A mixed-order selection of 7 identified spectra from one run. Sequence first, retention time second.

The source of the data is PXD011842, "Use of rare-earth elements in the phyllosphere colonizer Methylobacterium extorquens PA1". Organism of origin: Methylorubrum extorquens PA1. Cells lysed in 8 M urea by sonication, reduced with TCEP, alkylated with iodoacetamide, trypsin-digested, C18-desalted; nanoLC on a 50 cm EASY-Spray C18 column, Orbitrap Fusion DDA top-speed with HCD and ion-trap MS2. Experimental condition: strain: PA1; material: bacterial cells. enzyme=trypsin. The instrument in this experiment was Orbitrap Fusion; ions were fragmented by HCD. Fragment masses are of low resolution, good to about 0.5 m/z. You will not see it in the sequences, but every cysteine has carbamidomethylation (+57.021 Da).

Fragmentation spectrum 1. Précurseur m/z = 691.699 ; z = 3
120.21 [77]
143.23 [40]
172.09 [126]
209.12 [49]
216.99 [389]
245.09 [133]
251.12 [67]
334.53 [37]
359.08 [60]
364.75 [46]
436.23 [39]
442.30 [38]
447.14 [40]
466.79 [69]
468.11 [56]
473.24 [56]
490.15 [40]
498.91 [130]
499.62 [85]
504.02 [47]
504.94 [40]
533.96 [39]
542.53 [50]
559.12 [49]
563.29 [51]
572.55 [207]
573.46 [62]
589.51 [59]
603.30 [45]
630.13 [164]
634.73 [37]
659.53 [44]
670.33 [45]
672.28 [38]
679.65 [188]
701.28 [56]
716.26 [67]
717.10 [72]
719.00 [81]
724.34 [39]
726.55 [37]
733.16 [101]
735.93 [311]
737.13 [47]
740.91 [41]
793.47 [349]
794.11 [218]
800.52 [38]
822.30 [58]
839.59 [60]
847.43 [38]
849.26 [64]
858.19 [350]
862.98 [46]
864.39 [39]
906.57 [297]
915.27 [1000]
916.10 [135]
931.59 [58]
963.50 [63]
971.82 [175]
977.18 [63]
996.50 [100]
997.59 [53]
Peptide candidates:
  MLNEDIVDLFERVPVGAR 99%
Peaks accounted for:
120.21 [77] (?)
143.23 [40] (?)
172.09 [126] (?)
209.12 [49] (?)
216.99 [389] (a2)
245.09 [133] (b2)
251.12 [67] (?)
334.53 [37] (?)
359.08 [60] (b3)
364.75 [46] (?)
436.23 [39] (?)
442.30 [38] (?)
447.14 [40] (?)
466.79 [69] (?)
468.11 [56] (?)
473.24 [56] (?)
490.15 [40] (?)
498.91 [130] (?)
499.62 [85] (?)
504.02 [47] (?)
504.94 [40] (?)
533.96 [39] (?)
542.53 [50] (?)
559.12 [49] (?)
563.29 [51] (?)
572.55 [207] (y10^2 or y15^3)
573.46 [62] (?)
589.51 [59] (?)
603.30 [45] (b5)
630.13 [164] (y11^2)
634.73 [37] (?)
659.53 [44] (?)
670.33 [45] (?)
672.28 [38] (?)
679.65 [188] (y12^2)
701.28 [56] (?)
716.26 [67] (b6)
717.10 [72] (?)
719.00 [81] (?)
724.34 [39] (?)
726.55 [37] (?)
733.16 [101] (?)
735.93 [311] (y13^2)
737.13 [47] (?)
740.91 [41] (?)
793.47 [349] (y14^2)
794.11 [218] (?)
800.52 [38] (?)
822.30 [58] (?)
839.59 [60] (?)
847.43 [38] (?)
849.26 [64] (?)
858.19 [350] (y15^2)
862.98 [46] (?)
864.39 [39] (?)
906.57 [297] (?)
915.27 [1000] (y16^2)
916.10 [135] (?)
931.59 [58] (?)
963.50 [63] (?)
971.82 [175] (y17^2)
977.18 [63] (?)
996.50 [100] (?)
997.59 [53] (?)
tR = 92.3 min

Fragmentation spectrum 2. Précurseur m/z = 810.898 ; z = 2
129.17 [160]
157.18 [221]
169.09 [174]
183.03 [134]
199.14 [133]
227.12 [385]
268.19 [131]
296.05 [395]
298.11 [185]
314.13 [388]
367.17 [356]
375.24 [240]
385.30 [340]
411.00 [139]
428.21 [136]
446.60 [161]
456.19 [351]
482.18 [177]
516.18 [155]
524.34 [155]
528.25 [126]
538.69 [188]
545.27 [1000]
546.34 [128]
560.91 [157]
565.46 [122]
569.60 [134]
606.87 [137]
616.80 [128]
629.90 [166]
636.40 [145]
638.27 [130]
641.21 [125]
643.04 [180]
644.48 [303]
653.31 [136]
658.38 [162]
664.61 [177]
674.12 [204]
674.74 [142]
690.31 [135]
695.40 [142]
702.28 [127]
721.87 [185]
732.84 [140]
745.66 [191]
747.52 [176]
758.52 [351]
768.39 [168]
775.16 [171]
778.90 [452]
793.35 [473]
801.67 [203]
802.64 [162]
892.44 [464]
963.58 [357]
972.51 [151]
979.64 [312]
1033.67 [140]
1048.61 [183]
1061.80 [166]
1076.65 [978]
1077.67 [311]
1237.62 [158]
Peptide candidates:
  AEGHEPTAVALPESAAA 99%
Peaks accounted for:
129.17 [160] (?)
157.18 [221] (?)
169.09 [174] (?)
183.03 [134] (b2-H2O)
199.14 [133] (?)
227.12 [385] (?)
268.19 [131] (?)
296.05 [395] (?)
298.11 [185] (?)
314.13 [388] (?)
367.17 [356] (a4)
375.24 [240] (?)
385.30 [340] (?)
411.00 [139] (?)
428.21 [136] (?)
446.60 [161] (?)
456.19 [351] (?)
482.18 [177] (?)
516.18 [155] (?)
524.34 [155] (b5)
528.25 [126] (?)
538.69 [188] (?)
545.27 [1000] (y6)
546.34 [128] (y6 iso1)
560.91 [157] (?)
565.46 [122] (?)
569.60 [134] (?)
606.87 [137] (?)
616.80 [128] (?)
629.90 [166] (?)
636.40 [145] (?)
638.27 [130] (?)
641.21 [125] (?)
643.04 [180] (?)
644.48 [303] (?)
653.31 [136] (?)
658.38 [162] (y7)
664.61 [177] (?)
674.12 [204] (?)
674.74 [142] (?)
690.31 [135] (?)
695.40 [142] (?)
702.28 [127] (?)
721.87 [185] (?)
732.84 [140] (?)
745.66 [191] (?)
747.52 [176] (?)
758.52 [351] (?)
768.39 [168] (?)
775.16 [171] (?)
778.90 [452] (?)
793.35 [473] (b8)
801.67 [203] (?)
802.64 [162] (?)
892.44 [464] (b9)
963.58 [357] (b10)
972.51 [151] (?)
979.64 [312] (?)
1033.67 [140] (?)
1048.61 [183] (?)
1061.80 [166] (?)
1076.65 [978] (b11)
1077.67 [311] (b11 iso1)
1237.62 [158] (?)
tR = 48.4 min

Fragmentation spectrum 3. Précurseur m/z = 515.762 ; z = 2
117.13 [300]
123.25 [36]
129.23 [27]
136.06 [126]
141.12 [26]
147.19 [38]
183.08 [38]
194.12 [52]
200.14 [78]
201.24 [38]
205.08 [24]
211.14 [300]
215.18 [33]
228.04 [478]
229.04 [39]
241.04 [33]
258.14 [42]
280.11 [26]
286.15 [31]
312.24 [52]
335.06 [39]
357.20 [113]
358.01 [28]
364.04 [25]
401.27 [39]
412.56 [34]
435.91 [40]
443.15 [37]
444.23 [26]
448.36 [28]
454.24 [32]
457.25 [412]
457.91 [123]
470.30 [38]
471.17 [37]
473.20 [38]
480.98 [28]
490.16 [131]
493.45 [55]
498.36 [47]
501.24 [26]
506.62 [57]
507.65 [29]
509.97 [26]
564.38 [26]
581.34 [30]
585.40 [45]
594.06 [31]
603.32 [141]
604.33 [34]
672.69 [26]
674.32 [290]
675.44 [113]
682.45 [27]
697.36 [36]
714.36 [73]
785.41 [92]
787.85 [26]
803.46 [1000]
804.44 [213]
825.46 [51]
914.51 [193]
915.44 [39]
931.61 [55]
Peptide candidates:
  VQEALREDA 99%
Peaks accounted for:
117.13 [300] (?)
123.25 [36] (?)
129.23 [27] (?)
136.06 [126] (?)
141.12 [26] (?)
147.19 [38] (?)
183.08 [38] (?)
194.12 [52] (?)
200.14 [78] (a2)
201.24 [38] (?)
205.08 [24] (y2)
211.14 [300] (b2-NH3)
215.18 [33] (?)
228.04 [478] (b2)
229.04 [39] (?)
241.04 [33] (?)
258.14 [42] (?)
280.11 [26] (?)
286.15 [31] (?)
312.24 [52] (?)
335.06 [39] (?)
357.20 [113] (b3)
358.01 [28] (b3 iso1)
364.04 [25] (?)
401.27 [39] (?)
412.56 [34] (?)
435.91 [40] (?)
443.15 [37] (?)
444.23 [26] (?)
448.36 [28] (?)
454.24 [32] (?)
457.25 [412] (y8-H2O^2)
457.91 [123] (?)
470.30 [38] (?)
471.17 [37] (?)
473.20 [38] (y4-NH3)
480.98 [28] (?)
490.16 [131] (y4)
493.45 [55] (?)
498.36 [47] (?)
501.24 [26] (?)
506.62 [57] (?)
507.65 [29] (?)
509.97 [26] (?)
564.38 [26] (?)
581.34 [30] (?)
585.40 [45] (y5-H2O)
594.06 [31] (?)
603.32 [141] (y5)
604.33 [34] (y5 iso1)
672.69 [26] (?)
674.32 [290] (y6)
675.44 [113] (y6 iso1)
682.45 [27] (?)
697.36 [36] (b6)
714.36 [73] (?)
785.41 [92] (y7-H2O)
787.85 [26] (?)
803.46 [1000] (y7)
804.44 [213] (y7 iso1)
825.46 [51] (?)
914.51 [193] (y8-NH3)
915.44 [39] (y8-NH3 iso1)
931.61 [55] (?)
tR = 21.1 min

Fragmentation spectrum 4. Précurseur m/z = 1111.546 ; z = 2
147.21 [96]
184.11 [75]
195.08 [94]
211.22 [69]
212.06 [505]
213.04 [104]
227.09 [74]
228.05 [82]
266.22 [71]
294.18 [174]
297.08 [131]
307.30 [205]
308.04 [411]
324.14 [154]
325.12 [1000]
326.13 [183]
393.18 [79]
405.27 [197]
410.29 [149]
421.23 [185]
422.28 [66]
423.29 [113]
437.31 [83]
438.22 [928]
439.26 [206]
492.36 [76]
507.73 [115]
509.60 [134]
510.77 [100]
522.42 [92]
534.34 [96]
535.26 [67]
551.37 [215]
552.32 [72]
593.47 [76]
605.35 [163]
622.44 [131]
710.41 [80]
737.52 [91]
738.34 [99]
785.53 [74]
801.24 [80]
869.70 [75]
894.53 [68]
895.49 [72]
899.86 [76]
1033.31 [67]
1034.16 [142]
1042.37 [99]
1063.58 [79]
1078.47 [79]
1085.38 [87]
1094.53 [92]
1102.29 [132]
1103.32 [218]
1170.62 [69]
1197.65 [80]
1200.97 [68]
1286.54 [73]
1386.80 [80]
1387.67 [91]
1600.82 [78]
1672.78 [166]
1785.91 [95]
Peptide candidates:
  NPLIIADVTDEFADDAVEFK 99%
Peaks accounted for:
147.21 [96] (y1)
184.11 [75] (a2)
195.08 [94] (b2-NH3)
211.22 [69] (?)
212.06 [505] (b2)
213.04 [104] (?)
227.09 [74] (?)
228.05 [82] (?)
266.22 [71] (?)
294.18 [174] (y2)
297.08 [131] (a3)
307.30 [205] (b3-H2O)
308.04 [411] (b3-NH3)
324.14 [154] (?)
325.12 [1000] (b3)
326.13 [183] (?)
393.18 [79] (?)
405.27 [197] (y3-H2O)
410.29 [149] (a4)
421.23 [185] (b4-NH3)
422.28 [66] (b4-NH3 iso1)
423.29 [113] (y3)
437.31 [83] (?)
438.22 [928] (b4)
439.26 [206] (b4 iso1)
492.36 [76] (?)
507.73 [115] (?)
509.60 [134] (?)
510.77 [100] (?)
522.42 [92] (y4)
534.34 [96] (b5-NH3)
535.26 [67] (?)
551.37 [215] (b5)
552.32 [72] (b5 iso1)
593.47 [76] (y5)
605.35 [163] (b6-NH3)
622.44 [131] (b6)
710.41 [80] (?)
737.52 [91] (b7)
738.34 [99] (?)
785.53 [74] (?)
801.24 [80] (?)
869.70 [75] (?)
894.53 [68] (y8)
895.49 [72] (?)
899.86 [76] (?)
1033.31 [67] (?)
1034.16 [142] (?)
1042.37 [99] (?)
1063.58 [79] (?)
1078.47 [79] (?)
1085.38 [87] (?)
1094.53 [92] (?)
1102.29 [132] (?)
1103.32 [218] (precursor-NH3^2)
1170.62 [69] (y10)
1197.65 [80] (?)
1200.97 [68] (?)
1286.54 [73] (?)
1386.80 [80] (y12)
1387.67 [91] (?)
1600.82 [78] (y14)
1672.78 [166] (a16)
1785.91 [95] (?)
tR = 104.1 min

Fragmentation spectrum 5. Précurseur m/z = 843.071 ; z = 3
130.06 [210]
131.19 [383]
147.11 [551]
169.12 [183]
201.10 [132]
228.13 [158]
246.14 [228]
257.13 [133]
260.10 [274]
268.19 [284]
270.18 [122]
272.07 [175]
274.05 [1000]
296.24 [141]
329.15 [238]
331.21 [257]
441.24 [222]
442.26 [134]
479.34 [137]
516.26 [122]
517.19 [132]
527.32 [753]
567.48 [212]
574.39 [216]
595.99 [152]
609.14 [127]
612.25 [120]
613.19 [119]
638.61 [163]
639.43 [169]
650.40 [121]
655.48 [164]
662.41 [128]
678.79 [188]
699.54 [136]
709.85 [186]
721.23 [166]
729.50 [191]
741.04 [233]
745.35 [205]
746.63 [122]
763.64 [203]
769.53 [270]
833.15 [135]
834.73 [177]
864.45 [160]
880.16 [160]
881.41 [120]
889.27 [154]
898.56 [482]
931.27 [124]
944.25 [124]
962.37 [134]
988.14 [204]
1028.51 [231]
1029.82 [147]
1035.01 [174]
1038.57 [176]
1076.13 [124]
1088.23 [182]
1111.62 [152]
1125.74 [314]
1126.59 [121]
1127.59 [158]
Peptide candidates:
  ICPAPCEEACTLNLENQPVAIK 99%
Peaks accounted for:
130.06 [210] (y1-NH3)
131.19 [383] (?)
147.11 [551] (y1)
169.12 [183] (?)
201.10 [132] (?)
228.13 [158] (?)
246.14 [228] (a2)
257.13 [133] (?)
260.10 [274] (y2)
268.19 [284] (?)
270.18 [122] (?)
272.07 [175] (?)
274.05 [1000] (b2)
296.24 [141] (?)
329.15 [238] (?)
331.21 [257] (y3)
441.24 [222] (?)
442.26 [134] (?)
479.34 [137] (?)
516.26 [122] (?)
517.19 [132] (?)
527.32 [753] (y5)
567.48 [212] (?)
574.39 [216] (?)
595.99 [152] (?)
609.14 [127] (?)
612.25 [120] (?)
613.19 [119] (?)
638.61 [163] (?)
639.43 [169] (?)
650.40 [121] (?)
655.48 [164] (y6)
662.41 [128] (?)
678.79 [188] (?)
699.54 [136] (?)
709.85 [186] (?)
721.23 [166] (?)
729.50 [191] (?)
741.04 [233] (?)
745.35 [205] (?)
746.63 [122] (?)
763.64 [203] (?)
769.53 [270] (y7)
833.15 [135] (?)
834.73 [177] (?)
864.45 [160] (?)
880.16 [160] (b15^2)
881.41 [120] (?)
889.27 [154] (?)
898.56 [482] (y8)
931.27 [124] (?)
944.25 [124] (?)
962.37 [134] (?)
988.14 [204] (?)
1028.51 [231] (b9)
1029.82 [147] (?)
1035.01 [174] (?)
1038.57 [176] (?)
1076.13 [124] (?)
1088.23 [182] (?)
1111.62 [152] (?)
1125.74 [314] (y10)
1126.59 [121] (y10 iso1)
1127.59 [158] (y20^2)
tR = 68.0 min

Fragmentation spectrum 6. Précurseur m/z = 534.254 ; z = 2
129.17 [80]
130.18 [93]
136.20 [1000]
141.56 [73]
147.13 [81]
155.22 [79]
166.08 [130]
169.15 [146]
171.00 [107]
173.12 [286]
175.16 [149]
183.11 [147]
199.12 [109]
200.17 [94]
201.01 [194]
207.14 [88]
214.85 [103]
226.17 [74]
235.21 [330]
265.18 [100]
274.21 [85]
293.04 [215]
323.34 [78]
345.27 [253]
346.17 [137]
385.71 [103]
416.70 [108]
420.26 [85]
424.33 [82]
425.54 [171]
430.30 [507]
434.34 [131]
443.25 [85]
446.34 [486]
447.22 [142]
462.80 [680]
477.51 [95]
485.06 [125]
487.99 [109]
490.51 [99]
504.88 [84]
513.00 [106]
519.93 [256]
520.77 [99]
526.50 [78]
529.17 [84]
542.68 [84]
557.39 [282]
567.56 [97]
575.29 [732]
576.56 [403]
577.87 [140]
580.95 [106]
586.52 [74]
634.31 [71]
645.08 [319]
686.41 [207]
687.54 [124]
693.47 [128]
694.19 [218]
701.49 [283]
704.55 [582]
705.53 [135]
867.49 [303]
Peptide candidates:
  EAYEETGLR 99%
Peaks accounted for:
129.17 [80] (?)
130.18 [93] (?)
136.20 [1000] (imm. Y)
141.56 [73] (?)
147.13 [81] (?)
155.22 [79] (?)
166.08 [130] (?)
169.15 [146] (?)
171.00 [107] (?)
173.12 [286] (a2)
175.16 [149] (y1)
183.11 [147] (b2-H2O)
199.12 [109] (?)
200.17 [94] (?)
201.01 [194] (b2)
207.14 [88] (?)
214.85 [103] (?)
226.17 [74] (?)
235.21 [330] (?)
265.18 [100] (?)
274.21 [85] (?)
293.04 [215] (?)
323.34 [78] (?)
345.27 [253] (y3)
346.17 [137] (?)
385.71 [103] (?)
416.70 [108] (?)
420.26 [85] (?)
424.33 [82] (?)
425.54 [171] (?)
430.30 [507] (?)
434.34 [131] (y7^2)
443.25 [85] (?)
446.34 [486] (y4)
447.22 [142] (y4 iso1)
462.80 [680] (?)
477.51 [95] (?)
485.06 [125] (?)
487.99 [109] (?)
490.51 [99] (?)
504.88 [84] (?)
513.00 [106] (?)
519.93 [256] (?)
520.77 [99] (?)
526.50 [78] (?)
529.17 [84] (?)
542.68 [84] (?)
557.39 [282] (y5-H2O)
567.56 [97] (?)
575.29 [732] (y5)
576.56 [403] (?)
577.87 [140] (?)
580.95 [106] (?)
586.52 [74] (?)
634.31 [71] (?)
645.08 [319] (?)
686.41 [207] (y6-H2O)
687.54 [124] (?)
693.47 [128] (?)
694.19 [218] (?)
701.49 [283] (?)
704.55 [582] (y6)
705.53 [135] (y6 iso1)
867.49 [303] (y7)
tR = 28.1 min

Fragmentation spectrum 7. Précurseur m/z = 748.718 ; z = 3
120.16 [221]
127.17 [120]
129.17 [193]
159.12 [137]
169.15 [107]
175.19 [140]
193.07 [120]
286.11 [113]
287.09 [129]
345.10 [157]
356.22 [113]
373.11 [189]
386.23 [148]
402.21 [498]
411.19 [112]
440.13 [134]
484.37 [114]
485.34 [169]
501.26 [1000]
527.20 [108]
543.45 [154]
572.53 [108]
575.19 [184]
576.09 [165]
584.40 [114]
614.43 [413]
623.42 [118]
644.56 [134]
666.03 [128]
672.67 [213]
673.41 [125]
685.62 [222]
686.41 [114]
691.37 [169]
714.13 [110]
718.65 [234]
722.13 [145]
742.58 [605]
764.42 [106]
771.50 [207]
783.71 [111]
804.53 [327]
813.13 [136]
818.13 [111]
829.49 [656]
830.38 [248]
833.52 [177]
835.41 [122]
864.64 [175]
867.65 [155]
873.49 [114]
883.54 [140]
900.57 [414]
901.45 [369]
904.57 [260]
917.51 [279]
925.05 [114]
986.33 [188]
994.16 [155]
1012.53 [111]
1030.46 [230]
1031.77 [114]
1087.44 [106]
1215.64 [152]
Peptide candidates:
  WGEPNGYILGQEASGAIVGGLR 99%
Peaks accounted for:
120.16 [221] (?)
127.17 [120] (?)
129.17 [193] (?)
159.12 [137] (imm. W)
169.15 [107] (?)
175.19 [140] (y1)
193.07 [120] (?)
286.11 [113] (?)
287.09 [129] (?)
345.10 [157] (y3 or a3)
356.22 [113] (?)
373.11 [189] (b3)
386.23 [148] (?)
402.21 [498] (y4)
411.19 [112] (?)
440.13 [134] (?)
484.37 [114] (y5-NH3)
485.34 [169] (?)
501.26 [1000] (y5)
527.20 [108] (?)
543.45 [154] (?)
572.53 [108] (?)
575.19 [184] (?)
576.09 [165] (?)
584.40 [114] (b5)
614.43 [413] (y6)
623.42 [118] (?)
644.56 [134] (?)
666.03 [128] (?)
672.67 [213] (?)
673.41 [125] (?)
685.62 [222] (y7)
686.41 [114] (?)
691.37 [169] (?)
714.13 [110] (?)
718.65 [234] (?)
722.13 [145] (?)
742.58 [605] (y8)
764.42 [106] (?)
771.50 [207] (b15-H2O^2)
783.71 [111] (?)
804.53 [327] (b7)
813.13 [136] (?)
818.13 [111] (?)
829.49 [656] (y9)
830.38 [248] (y9 iso1)
833.52 [177] (?)
835.41 [122] (?)
864.64 [175] (?)
867.65 [155] (?)
873.49 [114] (?)
883.54 [140] (y10-NH3)
900.57 [414] (y10)
901.45 [369] (?)
904.57 [260] (?)
917.51 [279] (b8)
925.05 [114] (?)
986.33 [188] (?)
994.16 [155] (?)
1012.53 [111] (b9-H2O or y11-NH3)
1030.46 [230] (b9)
1031.77 [114] (?)
1087.44 [106] (b10)
1215.64 [152] (b11)
tR = 87.2 min